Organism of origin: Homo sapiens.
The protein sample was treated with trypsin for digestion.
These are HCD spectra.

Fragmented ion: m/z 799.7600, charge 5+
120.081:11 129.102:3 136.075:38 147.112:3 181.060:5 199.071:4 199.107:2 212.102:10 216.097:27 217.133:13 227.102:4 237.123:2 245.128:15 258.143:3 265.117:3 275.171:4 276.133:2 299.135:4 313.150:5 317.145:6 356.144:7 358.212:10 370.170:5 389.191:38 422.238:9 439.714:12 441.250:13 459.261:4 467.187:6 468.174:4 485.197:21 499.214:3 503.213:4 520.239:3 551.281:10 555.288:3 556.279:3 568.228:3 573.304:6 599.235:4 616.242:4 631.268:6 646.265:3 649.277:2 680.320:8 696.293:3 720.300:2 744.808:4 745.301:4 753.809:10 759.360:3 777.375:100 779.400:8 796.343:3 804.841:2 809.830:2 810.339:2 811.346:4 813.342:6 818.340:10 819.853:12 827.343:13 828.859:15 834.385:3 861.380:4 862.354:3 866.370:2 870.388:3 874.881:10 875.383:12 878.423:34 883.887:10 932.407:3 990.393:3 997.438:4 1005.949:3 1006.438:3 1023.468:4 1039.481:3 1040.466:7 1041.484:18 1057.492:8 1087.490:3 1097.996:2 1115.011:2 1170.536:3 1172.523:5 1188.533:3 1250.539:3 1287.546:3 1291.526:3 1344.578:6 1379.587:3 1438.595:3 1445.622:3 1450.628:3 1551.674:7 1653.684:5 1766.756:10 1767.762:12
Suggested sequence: SQTAEYMQSHVEDFLPFLTNPNTGDMYTPEEFQK
Chance of being right: 99%
Lower-ranked matches: none in contention
Mods: none
Formula: C177H256N42O60S2
Theoretical neutral mass: 3993.7713 Da
Backbone bonds with an ion: 21 of 33
Source protein: Deubiquitinase OTUD6B (OTUD6B, Q8N6M0)
Position in protein: 181-214
Species: Homo sapiens
Ion assignments: F immonium at 120.081, y1-H2O at 129.102, Y immonium at 136.075, y1 at 147.112, b2-NH3 at 199.071, int TP at 199.107, int NP at 212.102, b2 at 216.097, int PF-CO at 217.133, int PE at 227.102, int YT-CO at 237.123, int PF at 245.128, y2-NH3 at 258.143, int YT at 265.117, y2 at 275.171, int FQ at 276.133, b3-H2O at 299.135, int TNP at 313.150, b3 at 317.145, int PEE at 356.144, int FLP at 358.212, b4-H2O at 370.170, y6++ at 389.191, y3 at 422.238, y7++ at 439.714, int PFLT at 459.261, int PNTGD at 485.197, b5-H2O at 499.214, int PEEF at 503.213, y4 at 551.281, int PFLTN at 573.304, int PEEFQ at 631.268, y5 at 680.320, b12++ at 696.293, b13-H2O++ at 744.808, b13-NH3++ at 745.301, b13++ at 753.809, y6-H2O at 759.360, y6 at 777.375, b14-H2O++ at 818.340, y14-H2O++ at 819.853, b14++ at 827.343, y14++ at 828.859, b15-H2O++ at 874.881, b15-H2O++ M+1 at 875.383, y7 at 878.423, b15++ at 883.887, b16++ at 932.407, b17-NH3++ at 997.438, b17++ at 1005.949, y8-H2O at 1023.468, y8 at 1041.484, y19++ at 1115.011, y9 at 1172.523, y10 at 1287.546, y11 at 1344.578, y12 at 1445.622, b14 at 1653.684, b15 at 1766.756, b15 M+1 at 1767.762